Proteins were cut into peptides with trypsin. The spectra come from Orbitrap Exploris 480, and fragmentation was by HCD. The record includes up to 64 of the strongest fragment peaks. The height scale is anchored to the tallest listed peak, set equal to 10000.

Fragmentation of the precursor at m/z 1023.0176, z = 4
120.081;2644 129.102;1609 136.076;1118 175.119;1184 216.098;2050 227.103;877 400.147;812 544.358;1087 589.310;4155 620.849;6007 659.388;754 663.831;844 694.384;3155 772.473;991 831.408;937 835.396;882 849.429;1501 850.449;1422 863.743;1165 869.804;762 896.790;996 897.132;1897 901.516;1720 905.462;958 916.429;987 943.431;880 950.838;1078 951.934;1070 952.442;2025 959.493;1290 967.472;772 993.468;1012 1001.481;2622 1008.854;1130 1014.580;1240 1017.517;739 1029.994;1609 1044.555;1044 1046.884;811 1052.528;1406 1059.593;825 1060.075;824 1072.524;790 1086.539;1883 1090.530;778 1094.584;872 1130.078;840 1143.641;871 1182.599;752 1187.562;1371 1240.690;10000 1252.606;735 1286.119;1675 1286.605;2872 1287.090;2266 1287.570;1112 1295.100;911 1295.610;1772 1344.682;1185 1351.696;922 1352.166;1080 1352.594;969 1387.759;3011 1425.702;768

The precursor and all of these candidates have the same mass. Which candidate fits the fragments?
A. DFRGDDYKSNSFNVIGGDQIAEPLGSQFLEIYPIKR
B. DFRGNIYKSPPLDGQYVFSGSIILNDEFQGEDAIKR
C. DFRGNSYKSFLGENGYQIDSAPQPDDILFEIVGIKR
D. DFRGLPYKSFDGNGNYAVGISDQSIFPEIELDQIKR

Candidate D. b and y ion matches: 1 for A, 1 for B, 1 for C and 23 for D.

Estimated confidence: near certain, 99%
Ion assignments:
  175.119 y1
  544.358 y4
  659.388 y5
  772.473 y6
  901.516 y7
  1143.641 y9
  1240.690 y10
  620.849 y10(2+)
  1387.759 y11
  694.384 y11(2+)
  959.493 y16(2+)
  1044.555 y18(2+)
  589.310 b5
  849.429 b7
  663.831 b11(2+)
  916.429 b16(2+)
  951.934 b17(2+)
  1001.481 b18(2+)
  1029.994 b19(2+)
  1086.539 b20(2+)
  1187.562 b22(2+)
  1295.100 b24(2+)
  863.743 b24(3+)
  1344.682 y24-18(2+)
  831.408 b7-18
  943.431 b17-17(2+)
  1286.119 b24-18(2+)
  1286.605 b24-17(2+)
  216.098 int(QS)
  227.103 int(PE)
  120.081 immonium F
  136.076 immonium Y
  952.442 b17(2+) 13C
  1295.610 b24(2+) 13C